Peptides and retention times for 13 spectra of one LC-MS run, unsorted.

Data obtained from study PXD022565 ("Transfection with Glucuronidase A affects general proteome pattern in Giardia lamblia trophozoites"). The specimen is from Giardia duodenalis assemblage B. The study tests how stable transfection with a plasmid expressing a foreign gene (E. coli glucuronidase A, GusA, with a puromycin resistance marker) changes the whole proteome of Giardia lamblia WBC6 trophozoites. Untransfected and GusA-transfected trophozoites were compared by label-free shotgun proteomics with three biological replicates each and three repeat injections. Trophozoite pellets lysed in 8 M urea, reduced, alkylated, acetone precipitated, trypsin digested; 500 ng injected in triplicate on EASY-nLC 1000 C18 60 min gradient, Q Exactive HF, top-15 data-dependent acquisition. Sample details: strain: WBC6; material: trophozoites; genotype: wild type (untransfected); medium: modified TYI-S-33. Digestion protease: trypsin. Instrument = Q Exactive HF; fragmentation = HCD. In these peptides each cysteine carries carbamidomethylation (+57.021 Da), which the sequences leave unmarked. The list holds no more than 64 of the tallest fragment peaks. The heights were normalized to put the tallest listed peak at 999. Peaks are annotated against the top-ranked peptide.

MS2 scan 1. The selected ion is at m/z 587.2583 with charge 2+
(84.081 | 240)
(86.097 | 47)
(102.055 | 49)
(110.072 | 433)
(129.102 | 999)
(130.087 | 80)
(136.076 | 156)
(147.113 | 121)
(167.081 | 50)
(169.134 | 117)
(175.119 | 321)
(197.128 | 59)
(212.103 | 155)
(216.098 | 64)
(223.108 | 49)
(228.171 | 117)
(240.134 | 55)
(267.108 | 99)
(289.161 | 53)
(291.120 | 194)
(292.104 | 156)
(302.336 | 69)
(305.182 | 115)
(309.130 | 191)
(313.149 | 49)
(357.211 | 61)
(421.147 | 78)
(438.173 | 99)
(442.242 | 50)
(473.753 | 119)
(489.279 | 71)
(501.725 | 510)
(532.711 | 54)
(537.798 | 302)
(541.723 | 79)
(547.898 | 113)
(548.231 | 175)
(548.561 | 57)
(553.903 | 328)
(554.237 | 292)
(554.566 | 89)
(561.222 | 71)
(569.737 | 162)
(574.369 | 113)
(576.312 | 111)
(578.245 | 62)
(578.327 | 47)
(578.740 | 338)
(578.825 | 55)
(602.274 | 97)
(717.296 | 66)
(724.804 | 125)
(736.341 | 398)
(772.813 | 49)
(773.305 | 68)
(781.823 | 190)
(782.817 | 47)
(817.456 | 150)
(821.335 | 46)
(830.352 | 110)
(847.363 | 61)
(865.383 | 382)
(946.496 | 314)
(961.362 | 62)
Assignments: 175.119 [y1 +R]; 289.161 [y2 +N]; 489.279 [y4 +SI]; 576.312 [y5 +S]; 736.341 [y6 +C]; 865.383 [y7 +E]; 501.725 [y8^2 +H]; 309.130 [b3 +GNH]; 438.173 [b4 +E]; 291.120 [b3-H2O]; 292.104 [b3-NH3]; 421.147 [b4-NH3]; 578.740 [precursor-NH3^2]; 86.097 [L/I immonium]; 102.055 [E immonium]; 110.072 [H immonium]
Peptide call: GNHECSSINR (confident, 99%)
RT: 11.8 min

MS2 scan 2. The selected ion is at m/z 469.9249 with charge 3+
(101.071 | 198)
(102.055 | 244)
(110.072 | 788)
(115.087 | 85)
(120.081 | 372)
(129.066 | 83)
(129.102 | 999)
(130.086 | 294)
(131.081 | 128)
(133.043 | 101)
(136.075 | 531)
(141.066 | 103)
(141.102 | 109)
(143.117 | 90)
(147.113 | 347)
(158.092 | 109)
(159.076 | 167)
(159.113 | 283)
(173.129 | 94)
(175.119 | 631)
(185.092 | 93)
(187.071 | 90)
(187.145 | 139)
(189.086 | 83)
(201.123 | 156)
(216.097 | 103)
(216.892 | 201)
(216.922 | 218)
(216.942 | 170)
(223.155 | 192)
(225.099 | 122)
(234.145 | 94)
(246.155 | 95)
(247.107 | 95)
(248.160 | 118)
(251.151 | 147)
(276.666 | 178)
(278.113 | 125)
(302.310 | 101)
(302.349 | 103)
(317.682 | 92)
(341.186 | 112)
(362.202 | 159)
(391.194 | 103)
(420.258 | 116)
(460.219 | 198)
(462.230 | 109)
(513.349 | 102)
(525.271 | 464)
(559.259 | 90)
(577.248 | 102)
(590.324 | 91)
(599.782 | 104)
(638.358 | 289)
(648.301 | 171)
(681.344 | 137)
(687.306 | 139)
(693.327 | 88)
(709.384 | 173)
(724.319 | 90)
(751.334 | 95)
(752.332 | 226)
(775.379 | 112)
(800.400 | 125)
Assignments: 147.113 [y1 +K]; 248.160 [y2 +T]; 362.202 [y3 +N]; 525.271 [y4 +Y]; 638.358 [y5 +I]; 709.384 [y6 +A]; 129.102 [y1-H2O]; 130.086 [y1-NH3]; 120.081 [b2-H2O^2]; 341.186 [b6-H2O^2]; 391.194 [int. IYN]; 101.071 [Q immonium]; 136.075 [Y immonium]
Peptide call: KQIQNSAIYNTK (confident, 99%)
RT: 16.3 min

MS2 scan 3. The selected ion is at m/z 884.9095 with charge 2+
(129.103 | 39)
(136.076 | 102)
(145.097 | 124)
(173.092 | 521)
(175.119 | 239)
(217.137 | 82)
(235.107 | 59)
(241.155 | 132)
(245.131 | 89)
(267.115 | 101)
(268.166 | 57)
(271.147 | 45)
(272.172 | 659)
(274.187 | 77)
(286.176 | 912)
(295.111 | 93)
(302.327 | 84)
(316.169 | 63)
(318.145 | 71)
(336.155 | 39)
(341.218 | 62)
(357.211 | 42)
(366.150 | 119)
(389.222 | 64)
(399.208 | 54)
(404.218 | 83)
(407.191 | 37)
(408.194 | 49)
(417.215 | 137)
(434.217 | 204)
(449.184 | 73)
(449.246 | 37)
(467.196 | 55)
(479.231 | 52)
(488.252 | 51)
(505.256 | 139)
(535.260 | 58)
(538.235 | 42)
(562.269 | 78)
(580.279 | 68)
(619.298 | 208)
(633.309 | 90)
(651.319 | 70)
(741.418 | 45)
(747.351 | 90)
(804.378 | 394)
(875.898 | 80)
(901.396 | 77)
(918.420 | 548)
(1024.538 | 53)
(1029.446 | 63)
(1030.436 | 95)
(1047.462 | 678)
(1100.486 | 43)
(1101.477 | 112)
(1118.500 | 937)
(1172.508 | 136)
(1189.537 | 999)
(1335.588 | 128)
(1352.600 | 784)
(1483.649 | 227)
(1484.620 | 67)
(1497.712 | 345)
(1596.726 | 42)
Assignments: 175.119 [y1 +R]; 274.187 [y2 +V]; 434.217 [y3 +C]; 505.256 [y4 +A]; 619.298 [y5 +N]; 747.351 [y6 +Q]; 804.378 [y7 +G]; 918.420 [y8 +N]; 1047.462 [y9 +E]; 1118.500 [y10 +A]; 1189.537 [y11 +A]; 1352.600 [y12 +Y]; 1483.649 [y13 +M]; 1596.726 [y14 +L]; 173.092 [b2 +TA]; 286.176 [b3 +L]; 417.215 [b4 +M]; 580.279 [b5 +Y]; 651.319 [b6 +A]; 1335.588 [b13]; 901.396 [y8-NH3]; 1029.446 [y9-H2O]; 1030.436 [y9-NH3]; 1100.486 [y10-H2O]; 1101.477 [y10-NH3]; 1172.508 [y11-NH3]; 268.166 [b3-H2O]; 399.208 [b4-H2O]; 562.269 [b5-H2O]; 633.309 [b6-H2O]; 145.097 [a2]; 389.222 [a4]; 875.898 [precursor-H2O^2]; 217.137 [int. LM-CO]; 235.107 [int. YA]; 245.131 [int. LM]; 267.115 [int. MY-CO]; 295.111 [int. MY]; 316.169 [int. ALM]; 366.150 [int. MYA]; 408.194 [int. LMY]; 479.231 [int. ALMY]; 136.076 [Y immonium]
Peptide call: TALMYAAENGQNACVR (confident, 99%)
RT: 29.0 min

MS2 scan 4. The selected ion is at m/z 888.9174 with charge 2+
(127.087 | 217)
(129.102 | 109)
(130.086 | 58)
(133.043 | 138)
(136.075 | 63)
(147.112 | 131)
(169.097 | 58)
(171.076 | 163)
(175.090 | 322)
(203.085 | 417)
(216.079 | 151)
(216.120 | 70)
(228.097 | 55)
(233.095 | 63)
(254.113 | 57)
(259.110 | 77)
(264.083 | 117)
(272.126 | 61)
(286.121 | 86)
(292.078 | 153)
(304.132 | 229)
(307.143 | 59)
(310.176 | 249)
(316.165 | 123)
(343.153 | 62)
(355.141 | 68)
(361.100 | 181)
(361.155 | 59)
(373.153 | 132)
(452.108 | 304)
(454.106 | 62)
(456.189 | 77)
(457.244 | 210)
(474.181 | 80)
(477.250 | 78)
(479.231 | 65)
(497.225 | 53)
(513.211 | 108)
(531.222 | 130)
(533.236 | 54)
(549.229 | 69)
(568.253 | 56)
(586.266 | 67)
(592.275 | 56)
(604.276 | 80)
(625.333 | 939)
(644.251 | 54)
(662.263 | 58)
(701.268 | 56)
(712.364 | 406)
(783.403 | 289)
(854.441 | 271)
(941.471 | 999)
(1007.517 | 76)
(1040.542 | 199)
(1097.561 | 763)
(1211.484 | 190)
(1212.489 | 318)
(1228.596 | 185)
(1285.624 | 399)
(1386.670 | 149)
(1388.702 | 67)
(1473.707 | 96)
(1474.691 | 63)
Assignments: 147.112 [y1 +K]; 310.176 [y2 +Y]; 457.244 [y3 +F]; 625.333 [y5 +PA]; 712.364 [y6 +S]; 783.403 [y7 +A]; 854.441 [y8 +A]; 941.471 [y9 +S]; 1040.542 [y10 +V]; 1097.561 [y11 +G]; 1228.596 [y12 +M]; 1285.624 [y13 +G]; 1386.670 [y14 +T]; 1473.707 [y15 +S]; 203.085 [b2 +AM]; 304.132 [b3 +T]; 549.229 [b6 +STG]; 129.102 [y1-H2O]; 130.086 [y1-NH3]; 286.121 [b3-H2O]; 373.153 [b4-H2O]; 531.222 [b6-H2O]; 662.263 [b7-H2O]; 175.090 [a2]; 169.097 [int. PA]; 233.095 [int. MT]; 316.165 [int. PAF]; 479.231 [int. PAFY]; 136.075 [Y immonium]
Peptide call: AMTSTGMGVSAASPAFYK (confident, 99%)
RT: 35.9 min

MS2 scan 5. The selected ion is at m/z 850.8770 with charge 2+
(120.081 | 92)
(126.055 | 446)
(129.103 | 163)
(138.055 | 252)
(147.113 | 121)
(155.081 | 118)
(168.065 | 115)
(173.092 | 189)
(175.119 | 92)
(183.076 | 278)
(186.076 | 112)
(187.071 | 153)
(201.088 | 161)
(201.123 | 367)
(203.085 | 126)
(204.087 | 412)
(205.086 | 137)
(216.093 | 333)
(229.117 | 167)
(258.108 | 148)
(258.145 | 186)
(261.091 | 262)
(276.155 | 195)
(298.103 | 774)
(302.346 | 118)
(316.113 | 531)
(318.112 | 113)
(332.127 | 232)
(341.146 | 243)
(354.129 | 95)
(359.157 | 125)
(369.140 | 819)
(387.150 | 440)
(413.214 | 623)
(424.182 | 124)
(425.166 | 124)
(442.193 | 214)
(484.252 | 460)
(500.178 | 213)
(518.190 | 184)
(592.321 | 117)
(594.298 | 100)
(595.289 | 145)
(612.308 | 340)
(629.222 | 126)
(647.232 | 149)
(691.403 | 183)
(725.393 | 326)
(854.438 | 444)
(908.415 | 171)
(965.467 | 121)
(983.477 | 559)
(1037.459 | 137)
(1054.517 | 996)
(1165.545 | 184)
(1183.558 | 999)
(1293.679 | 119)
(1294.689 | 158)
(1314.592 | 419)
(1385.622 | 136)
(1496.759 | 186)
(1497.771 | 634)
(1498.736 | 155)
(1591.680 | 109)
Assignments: 147.113 [y1 +K]; 276.155 [y2 +E]; 413.214 [y3 +H]; 484.252 [y4 +A]; 612.308 [y5 +Q]; 725.393 [y6 +I]; 854.438 [y7 +E]; 983.477 [y8 +E]; 1054.517 [y9 +A]; 1183.558 [y10 +E]; 1314.592 [y11 +M]; 1385.622 [y12 +A]; 201.088 [b2 +EA]; 316.113 [b3 +D]; 387.150 [b4 +A]; 518.190 [b5 +M]; 647.232 [b6 +E]; 129.103 [y1-H2O]; 258.145 [y2-H2O]; 594.298 [y5-H2O]; 595.289 [y5-NH3]; 965.467 [y8-H2O]; 1165.545 [y10-H2O]; 183.076 [b2-H2O]; 298.103 [b3-H2O]; 369.140 [b4-H2O]; 500.178 [b5-H2O]; 629.222 [b6-H2O]; 173.092 [a2]; 359.157 [a4]; 187.071 [int. AD]; 203.085 [int. AM]; 258.108 [int. ADA]; 261.091 [int. ME]; 318.112 [int. DAM]; 332.127 [int. AME]
Peptide call: EADAMEAEEIQAHEK (confident, 99%)
RT: 23.8 min

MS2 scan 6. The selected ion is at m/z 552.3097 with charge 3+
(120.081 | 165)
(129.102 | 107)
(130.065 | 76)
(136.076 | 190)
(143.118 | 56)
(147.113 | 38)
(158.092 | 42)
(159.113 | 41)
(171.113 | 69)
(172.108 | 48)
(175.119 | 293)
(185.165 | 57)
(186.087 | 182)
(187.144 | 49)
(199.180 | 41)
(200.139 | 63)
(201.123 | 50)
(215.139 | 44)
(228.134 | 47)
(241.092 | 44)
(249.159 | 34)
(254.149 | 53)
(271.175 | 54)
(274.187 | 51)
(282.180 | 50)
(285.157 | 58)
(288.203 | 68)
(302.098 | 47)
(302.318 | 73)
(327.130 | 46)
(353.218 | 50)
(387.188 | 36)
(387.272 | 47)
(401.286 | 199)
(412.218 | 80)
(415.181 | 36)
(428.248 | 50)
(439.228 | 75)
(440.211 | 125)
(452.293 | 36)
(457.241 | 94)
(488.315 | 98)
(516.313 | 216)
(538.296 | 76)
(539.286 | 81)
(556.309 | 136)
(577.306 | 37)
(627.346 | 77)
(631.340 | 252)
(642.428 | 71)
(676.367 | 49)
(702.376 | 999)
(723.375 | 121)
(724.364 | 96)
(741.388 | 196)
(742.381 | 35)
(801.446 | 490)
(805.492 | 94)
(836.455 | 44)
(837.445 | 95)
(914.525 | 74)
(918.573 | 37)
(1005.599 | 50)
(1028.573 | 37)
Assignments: 175.119 [y1 +R]; 288.203 [y2 +I]; 401.286 [y3 +L]; 516.313 [y4 +D]; 631.340 [y5 +D]; 702.376 [y6 +A]; 801.446 [y7 +V]; 914.525 [y8 +L]; 1028.573 [y9 +N]; 457.241 [b5]; 556.309 [b6 +V]; 627.346 [b7 +A]; 741.388 [b8 +N]; 158.092 [y1-NH3]; 271.175 [y2-NH3]; 327.130 [b4-NH3]; 439.228 [b5-H2O]; 440.211 [b5-NH3]; 538.296 [b6-H2O]; 539.286 [b6-NH3]; 723.375 [b8-H2O]; 724.364 [b8-NH3]; 836.455 [b9-H2O]; 837.445 [b9-NH3]; 172.108 [a2]; 143.118 [int. GI-CO]; 171.113 [int. GI]; 186.087 [int. AN]; 200.139 [int. NL-CO]; 228.134 [int. NL]; 285.157 [int. VAN]; 302.098 [int. ADD]; 415.181 [int. ADDL]
Peptide call: QASGIVANLVADDLIR (confident, 99%)
RT: 51.6 min

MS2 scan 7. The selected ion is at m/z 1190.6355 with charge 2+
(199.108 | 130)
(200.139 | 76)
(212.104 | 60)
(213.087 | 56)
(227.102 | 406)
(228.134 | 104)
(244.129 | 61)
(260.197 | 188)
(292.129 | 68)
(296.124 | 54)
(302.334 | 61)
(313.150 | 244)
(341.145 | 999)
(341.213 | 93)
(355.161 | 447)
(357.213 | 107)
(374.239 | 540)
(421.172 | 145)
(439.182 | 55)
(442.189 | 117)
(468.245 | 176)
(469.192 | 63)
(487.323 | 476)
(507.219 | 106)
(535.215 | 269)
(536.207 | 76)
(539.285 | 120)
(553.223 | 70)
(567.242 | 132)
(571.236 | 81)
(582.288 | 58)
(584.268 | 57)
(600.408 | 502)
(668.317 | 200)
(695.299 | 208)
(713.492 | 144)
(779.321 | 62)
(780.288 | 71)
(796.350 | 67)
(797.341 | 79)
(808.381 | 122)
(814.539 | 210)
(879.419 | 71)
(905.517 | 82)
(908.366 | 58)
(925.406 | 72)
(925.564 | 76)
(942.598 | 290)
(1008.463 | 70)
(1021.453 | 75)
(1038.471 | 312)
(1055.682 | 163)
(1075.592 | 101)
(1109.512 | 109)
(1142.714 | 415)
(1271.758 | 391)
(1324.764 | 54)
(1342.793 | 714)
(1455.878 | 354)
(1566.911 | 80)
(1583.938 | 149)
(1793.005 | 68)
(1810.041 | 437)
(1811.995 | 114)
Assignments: 260.197 [y2 +IK]; 374.239 [y3 +N]; 487.323 [y4 +L]; 600.408 [y5 +L]; 713.492 [y6 +L]; 814.539 [y7 +T]; 942.598 [y8 +Q]; 1055.682 [y9 +I]; 1142.714 [y10 +S]; 1271.758 [y11 +E]; 1342.793 [y12 +A]; 1455.878 [y13 +L]; 1583.938 [y14 +Q]; 1810.041 [y16 +PE]; 905.517 [y16^2]; 1075.592 [y19^2 +PEN]; 571.236 [b5]; 1038.471 [b9]; 1109.512 [b10 +A]; 357.213 [y3-NH3]; 925.564 [y8-NH3]; 1566.911 [y14-NH3]; 1793.005 [y16-NH3]; 213.087 [b2-H2O]; 439.182 [b4-H2O]; 553.223 [b5-H2O]; 779.321 [b7-H2O]; 908.366 [b8-NH3]; 1021.453 [b9-NH3]; 199.108 [int. TP]; 200.139 [int. LN-CO]; 212.104 [int. NP]; 227.102 [int. PE]; 228.134 [int. LN]; 341.145 [int. PEN]; 355.161 [int. PEQ]; 468.245 [int. PEQL]; 539.285 [int. PEQLA]; 567.242 [int. PENPE]; 695.299 [int. PENPEQ]
Peptide call: [Acetyl]-STPENPEQLAESIQTLLLNIK (confident, 99%)
RT: 71.1 min

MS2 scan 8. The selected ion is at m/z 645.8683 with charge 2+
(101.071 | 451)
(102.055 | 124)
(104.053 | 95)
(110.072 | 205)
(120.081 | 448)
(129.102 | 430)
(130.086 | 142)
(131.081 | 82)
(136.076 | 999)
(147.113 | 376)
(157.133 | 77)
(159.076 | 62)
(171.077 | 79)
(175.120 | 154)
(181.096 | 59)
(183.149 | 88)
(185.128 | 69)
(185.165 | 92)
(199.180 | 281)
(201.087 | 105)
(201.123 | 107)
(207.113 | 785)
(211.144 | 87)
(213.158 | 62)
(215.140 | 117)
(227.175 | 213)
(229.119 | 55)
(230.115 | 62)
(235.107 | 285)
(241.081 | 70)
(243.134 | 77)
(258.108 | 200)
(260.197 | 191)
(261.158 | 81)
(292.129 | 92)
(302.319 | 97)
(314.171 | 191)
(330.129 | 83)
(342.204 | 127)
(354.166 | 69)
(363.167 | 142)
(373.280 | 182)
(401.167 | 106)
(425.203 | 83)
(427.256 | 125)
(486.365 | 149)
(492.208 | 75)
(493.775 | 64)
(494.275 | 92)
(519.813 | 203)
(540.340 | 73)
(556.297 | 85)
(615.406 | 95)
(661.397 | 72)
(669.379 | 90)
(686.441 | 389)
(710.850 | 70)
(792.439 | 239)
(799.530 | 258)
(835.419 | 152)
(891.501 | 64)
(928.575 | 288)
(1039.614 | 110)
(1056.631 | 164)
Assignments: 147.113 [y1 +K]; 260.197 [y2 +L]; 373.280 [y3 +L]; 486.365 [y4 +I]; 615.406 [y5 +E]; 686.441 [y6 +A]; 799.530 [y7 +I]; 928.575 [y8 +E]; 1056.631 [y9 +Q]; 235.107 [b2 +AY]; 363.167 [b3 +Q]; 492.208 [b4 +E]; 129.102 [y1-H2O]; 130.086 [y1-NH3]; 1039.614 [y9-NH3]; 519.813 [y9-H2O^2]; 207.113 [a2]; 157.133 [int. IA-CO]; 185.128 [int. IA]; 199.180 [int. IL-CO]; 201.087 [int. AE]; 215.140 [int. EI-CO]; 227.175 [int. IL]; 230.115 [int. QE-CO]; 243.134 [int. EI]; 258.108 [int. QE]; 292.129 [int. YQ]; 314.171 [int. EIA]; 427.256 [int. IAEI]; 101.071 [Q immonium]; 102.055 [E immonium]; 136.076 [Y immonium]
Peptide call: AYQEIAEILLK (confident, 99%)
RT: 48.7 min

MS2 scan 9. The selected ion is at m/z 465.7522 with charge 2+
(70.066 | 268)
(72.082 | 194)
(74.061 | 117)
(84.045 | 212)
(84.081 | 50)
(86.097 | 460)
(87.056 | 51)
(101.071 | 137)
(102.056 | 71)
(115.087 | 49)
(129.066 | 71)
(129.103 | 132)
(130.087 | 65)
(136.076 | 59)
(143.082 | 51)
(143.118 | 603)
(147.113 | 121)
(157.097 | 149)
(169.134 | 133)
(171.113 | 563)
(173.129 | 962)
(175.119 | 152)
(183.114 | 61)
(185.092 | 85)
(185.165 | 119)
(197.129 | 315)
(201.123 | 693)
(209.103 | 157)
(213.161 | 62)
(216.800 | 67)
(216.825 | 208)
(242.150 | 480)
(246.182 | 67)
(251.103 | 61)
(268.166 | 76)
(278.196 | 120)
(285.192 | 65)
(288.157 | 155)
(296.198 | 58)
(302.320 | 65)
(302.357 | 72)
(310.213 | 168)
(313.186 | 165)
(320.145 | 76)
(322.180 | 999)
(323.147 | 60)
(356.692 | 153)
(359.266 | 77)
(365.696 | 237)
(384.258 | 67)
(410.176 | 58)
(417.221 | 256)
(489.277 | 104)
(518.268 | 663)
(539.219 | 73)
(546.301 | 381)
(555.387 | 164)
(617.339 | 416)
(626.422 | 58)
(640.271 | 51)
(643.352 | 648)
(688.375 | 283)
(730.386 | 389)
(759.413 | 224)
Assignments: 175.119 [y1 +R]; 489.277 [y4 +SNL]; 546.301 [y5 +G]; 643.352 [y6 +P]; 322.180 [y6^2]; 730.386 [y7 +S]; 365.696 [y7^2]; 201.123 [b2 +SL]; 288.157 [b3 +S]; 356.692 [y7-H2O^2]; 183.114 [b2-H2O]; 173.129 [a2]; 157.097 [int. SP-CO]; 185.092 [int. SP]; 70.066 [P immonium]; 86.097 [L/I immonium]; 87.056 [N immonium]
Peptide call: SLSPGSNLR (confident, 99%)
Further peaks fit a co-eluting peptide: GLAAVTGNAR [z=2] - 171.113 [b2]; 242.150 [b3]; 313.186 [b4]; 417.221 [y4]; 518.268 [y5]; 617.339 [y6]; 688.375 [y7]; 759.413 [y8]
RT: 18.7 min

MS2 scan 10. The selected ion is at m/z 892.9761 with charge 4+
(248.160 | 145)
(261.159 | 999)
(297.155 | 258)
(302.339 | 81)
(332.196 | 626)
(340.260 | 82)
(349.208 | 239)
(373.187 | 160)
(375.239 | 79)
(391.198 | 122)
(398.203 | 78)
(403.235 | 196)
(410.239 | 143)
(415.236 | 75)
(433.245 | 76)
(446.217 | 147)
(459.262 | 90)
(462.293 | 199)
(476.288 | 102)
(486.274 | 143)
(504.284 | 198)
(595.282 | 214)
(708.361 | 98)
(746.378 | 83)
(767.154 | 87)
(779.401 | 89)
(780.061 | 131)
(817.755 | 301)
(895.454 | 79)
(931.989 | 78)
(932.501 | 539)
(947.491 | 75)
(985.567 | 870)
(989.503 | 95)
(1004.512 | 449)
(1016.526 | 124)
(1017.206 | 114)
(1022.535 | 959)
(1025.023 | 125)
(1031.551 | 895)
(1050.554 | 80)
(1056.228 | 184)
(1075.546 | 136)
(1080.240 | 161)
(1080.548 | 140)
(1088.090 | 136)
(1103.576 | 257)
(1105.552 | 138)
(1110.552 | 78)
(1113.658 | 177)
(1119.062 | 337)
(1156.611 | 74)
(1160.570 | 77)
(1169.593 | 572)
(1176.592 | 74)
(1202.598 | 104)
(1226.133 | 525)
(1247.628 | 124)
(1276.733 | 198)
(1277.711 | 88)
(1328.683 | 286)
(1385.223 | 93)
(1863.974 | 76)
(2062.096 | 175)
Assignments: 248.160 [y2 +TK]; 349.208 [y3 +T]; 462.293 [y4 +L]; 985.567 [y9]; 1113.658 [y10 +K]; 1276.733 [y11 +Y]; 1863.974 [y17]; 932.501 [y17^2]; 2062.096 [y19 +PT]; 1031.551 [y19^2]; 1088.090 [y20^2 +I]; 1156.611 [y21^2 +H]; 1328.683 [y25^2]; 1385.223 [y26^2 +I]; 947.491 [y27^3 +A]; 1022.535 [y29^3 +PQ]; 1056.228 [y30^3 +T]; 1103.576 [y32^3 +AA]; 261.159 [b2 +FI]; 332.196 [b3 +A]; 403.235 [b4 +A]; 504.284 [b5 +T]; 1016.526 [b21^2]; 486.274 [b5-H2O]; 375.239 [a4]; 476.288 [a5]; 297.155 [int. PQA]; 398.203 [int. ATPQ]; 410.239 [int. PQAI]
Peptide call: FIAATPQAIGGTEHIPTPGTANFYKPQNAILTTK (confident, 99%)
RT: 44.5 min

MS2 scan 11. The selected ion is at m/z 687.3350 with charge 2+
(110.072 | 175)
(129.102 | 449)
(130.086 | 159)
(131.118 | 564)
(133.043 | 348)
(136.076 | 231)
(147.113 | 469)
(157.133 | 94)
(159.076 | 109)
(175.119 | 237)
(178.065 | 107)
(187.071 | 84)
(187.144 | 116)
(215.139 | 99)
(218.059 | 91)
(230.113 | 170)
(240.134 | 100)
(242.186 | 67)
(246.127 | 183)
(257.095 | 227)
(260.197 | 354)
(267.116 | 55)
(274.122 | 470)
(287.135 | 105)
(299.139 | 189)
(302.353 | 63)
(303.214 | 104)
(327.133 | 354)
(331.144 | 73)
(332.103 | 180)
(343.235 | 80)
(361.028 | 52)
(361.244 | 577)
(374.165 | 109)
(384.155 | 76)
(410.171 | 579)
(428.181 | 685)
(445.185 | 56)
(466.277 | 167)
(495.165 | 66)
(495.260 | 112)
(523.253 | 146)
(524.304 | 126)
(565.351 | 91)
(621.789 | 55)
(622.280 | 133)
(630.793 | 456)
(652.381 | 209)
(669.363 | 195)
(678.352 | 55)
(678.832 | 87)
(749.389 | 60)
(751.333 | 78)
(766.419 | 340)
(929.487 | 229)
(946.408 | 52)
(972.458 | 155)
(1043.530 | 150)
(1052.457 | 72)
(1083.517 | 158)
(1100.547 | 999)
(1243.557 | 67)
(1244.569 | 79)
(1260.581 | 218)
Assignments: 147.113 [y1 +K]; 303.214 [y2 +R]; 466.277 [y3 +Y]; 565.351 [y4 +V]; 652.381 [y5 +S]; 766.419 [y6 +N]; 929.487 [y7 +Y]; 1043.530 [y8 +N]; 1100.547 [y9 +G]; 1260.581 [y10 +C]; 630.793 [y10^2]; 274.122 [b2 +IC]; 331.144 [b3 +G]; 445.185 [b4 +N]; 129.102 [y1-H2O]; 130.086 [y1-NH3]; 749.389 [y6-NH3]; 1083.517 [y9-NH3]; 1243.557 [y10-NH3]; 621.789 [y10-H2O^2]; 622.280 [y10-NH3^2]; 246.127 [a2]; 218.059 [int. CG]; 332.103 [int. CGN]; 495.165 [int. CGNY]; 133.043 [C(cam) immonium]; 136.076 [Y immonium]; 1244.569 [y10-NH3 M+1]
Peptide call: ICGNYNSVYRK (confident, 99%)
RT: 18.4 min

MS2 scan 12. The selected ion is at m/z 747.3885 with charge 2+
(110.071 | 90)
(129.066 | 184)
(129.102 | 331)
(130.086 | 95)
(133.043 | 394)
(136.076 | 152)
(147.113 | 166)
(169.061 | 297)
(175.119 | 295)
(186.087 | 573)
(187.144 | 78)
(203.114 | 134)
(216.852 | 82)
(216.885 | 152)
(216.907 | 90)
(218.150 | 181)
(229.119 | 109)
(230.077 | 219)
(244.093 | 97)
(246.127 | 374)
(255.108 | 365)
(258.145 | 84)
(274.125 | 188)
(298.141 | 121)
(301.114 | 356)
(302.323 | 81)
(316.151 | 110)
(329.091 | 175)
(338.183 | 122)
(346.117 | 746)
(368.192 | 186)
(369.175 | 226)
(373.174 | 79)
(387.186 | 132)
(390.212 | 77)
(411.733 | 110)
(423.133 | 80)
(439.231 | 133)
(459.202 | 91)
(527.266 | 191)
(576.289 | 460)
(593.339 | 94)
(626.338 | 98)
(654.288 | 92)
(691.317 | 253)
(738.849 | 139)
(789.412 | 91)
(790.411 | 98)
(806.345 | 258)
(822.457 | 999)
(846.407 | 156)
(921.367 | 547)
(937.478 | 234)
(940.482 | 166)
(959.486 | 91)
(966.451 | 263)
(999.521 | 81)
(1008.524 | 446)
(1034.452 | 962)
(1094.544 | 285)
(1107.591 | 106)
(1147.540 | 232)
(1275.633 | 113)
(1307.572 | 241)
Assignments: 175.119 [y1 +R]; 390.212 [y3 +NT]; 527.266 [y4 +H]; 626.338 [y5 +V]; 822.457 [y7 +PV]; 411.733 [y7^2]; 937.478 [y8 +D]; 1008.524 [y9 +A]; 1107.591 [y10 +V]; 229.119 [b2 +LD]; 316.151 [b3 +S]; 387.186 [b4 +A]; 298.141 [b3-H2O]; 369.175 [b4-H2O]; 258.145 [int. SAV]; 373.174 [int. DSAV]; 110.071 [H immonium]
Peptide call: LDSAVADPVVHNTR (confident, 99%)
RT: 23.1 min

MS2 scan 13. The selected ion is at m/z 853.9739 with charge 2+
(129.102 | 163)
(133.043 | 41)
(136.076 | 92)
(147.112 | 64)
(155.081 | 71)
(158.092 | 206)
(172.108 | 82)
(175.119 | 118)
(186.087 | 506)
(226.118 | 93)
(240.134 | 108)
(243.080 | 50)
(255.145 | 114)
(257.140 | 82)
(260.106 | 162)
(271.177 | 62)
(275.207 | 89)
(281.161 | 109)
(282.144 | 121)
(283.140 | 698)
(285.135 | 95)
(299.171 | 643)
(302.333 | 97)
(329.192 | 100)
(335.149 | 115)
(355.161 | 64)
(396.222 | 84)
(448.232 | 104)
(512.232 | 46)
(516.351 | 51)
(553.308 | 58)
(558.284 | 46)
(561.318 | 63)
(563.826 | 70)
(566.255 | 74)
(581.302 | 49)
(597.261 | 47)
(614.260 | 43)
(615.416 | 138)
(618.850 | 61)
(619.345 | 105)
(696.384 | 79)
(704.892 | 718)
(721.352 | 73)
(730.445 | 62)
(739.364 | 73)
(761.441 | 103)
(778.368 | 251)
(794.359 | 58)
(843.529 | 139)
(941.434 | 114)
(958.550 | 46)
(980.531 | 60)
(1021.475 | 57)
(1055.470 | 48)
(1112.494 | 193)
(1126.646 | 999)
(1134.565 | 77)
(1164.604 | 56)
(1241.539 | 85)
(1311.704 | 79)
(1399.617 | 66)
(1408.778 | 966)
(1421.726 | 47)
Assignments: 147.112 [y1 +K]; 275.207 [y2 +K]; 516.351 [y4 +QI]; 615.416 [y5 +V]; 730.445 [y6 +D]; 843.529 [y7 +I]; 958.550 [y8 +D]; 1126.646 [y10 +PA]; 563.826 [y10^2]; 1408.778 [y13 +PGQ]; 704.892 [y13^2]; 761.441 [y14^2 +L]; 186.087 [b2 +NA]; 299.171 [b3 +L]; 396.222 [b4 +P]; 581.302 [b6 +GQ]; 129.102 [y1-H2O]; 618.850 [y11-H2O^2]; 619.345 [y11-NH3^2]; 696.384 [y13-NH3^2]; 281.161 [b3-H2O]; 282.144 [b3-NH3]; 158.092 [a2]; 271.177 [a3]; 553.308 [a6]; 155.081 [int. PG]; 226.118 [int. QP]; 283.140 [int. PGQ]; 512.232 [int. PADID]; 566.255 [int. PGQPAD]
Peptide call: NALPGQPADIDVQIKK (confident, 99%)
RT: 32.4 min